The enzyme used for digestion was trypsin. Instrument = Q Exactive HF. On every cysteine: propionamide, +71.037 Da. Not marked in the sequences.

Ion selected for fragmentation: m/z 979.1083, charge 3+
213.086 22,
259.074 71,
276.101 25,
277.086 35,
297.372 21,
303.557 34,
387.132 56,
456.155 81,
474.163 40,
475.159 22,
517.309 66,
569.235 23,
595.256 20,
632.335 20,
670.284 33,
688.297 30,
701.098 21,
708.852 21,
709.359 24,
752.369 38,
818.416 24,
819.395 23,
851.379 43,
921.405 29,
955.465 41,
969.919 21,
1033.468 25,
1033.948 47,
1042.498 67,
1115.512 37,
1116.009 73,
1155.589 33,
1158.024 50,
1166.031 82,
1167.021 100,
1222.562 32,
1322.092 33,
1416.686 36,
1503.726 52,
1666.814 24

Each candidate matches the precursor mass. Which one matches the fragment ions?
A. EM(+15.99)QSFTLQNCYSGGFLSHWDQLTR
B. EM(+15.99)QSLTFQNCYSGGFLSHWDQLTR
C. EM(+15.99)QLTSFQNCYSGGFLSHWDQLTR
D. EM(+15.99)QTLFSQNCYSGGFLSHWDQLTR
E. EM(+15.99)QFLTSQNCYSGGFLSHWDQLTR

Pick B, EM(+15.99)QSLTFQNCYSGGFLSHWDQLTR. Match counts for b and y ions: 13 for A, 15 for B, 13 for C, 12 for D and 12 for E.

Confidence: 0.99
Marked peaks: 213.086 b2-CH4SO, 259.074 b2-H2O, 276.101 int. M(+15.99)Q, 277.086 b2, 387.132 b3-H2O, 474.163 b4-H2O, 517.309 y4, 632.335 y5, 688.297 b6-H2O, 708.852 y12(2+), 709.359 y12(2+) 13C, 752.369 y13(2+), 818.416 y6, 955.465 y7, 1033.468 y17-NH3(2+), 1042.498 y8, 1115.512 y18(2+), 1116.009 y18(2+) 13C, 1155.589 y9, 1166.031 y19(2+), 1222.562 y20(2+), 1416.686 y12, 1503.726 y13, 1666.814 y14